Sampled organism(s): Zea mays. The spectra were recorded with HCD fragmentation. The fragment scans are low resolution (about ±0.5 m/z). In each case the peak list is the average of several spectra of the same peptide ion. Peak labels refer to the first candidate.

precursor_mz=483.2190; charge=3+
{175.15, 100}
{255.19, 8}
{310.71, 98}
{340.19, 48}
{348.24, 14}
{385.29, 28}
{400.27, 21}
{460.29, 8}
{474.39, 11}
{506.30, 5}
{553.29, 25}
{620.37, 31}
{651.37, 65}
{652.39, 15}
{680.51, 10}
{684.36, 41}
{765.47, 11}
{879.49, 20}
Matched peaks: y1 +R (175.15) | y5 (651.37) | y7 +DL (879.49) | b5 (684.36) | b8(2+) +LVD (506.30) | y5 iso1 (652.39)
Top hit: HM(ox)HFDLVDFDR
Reliability: confident
Calculated mass: 1446.6350 Da
Stretches of unproven order: H1-F4, V7-D8, F9-D10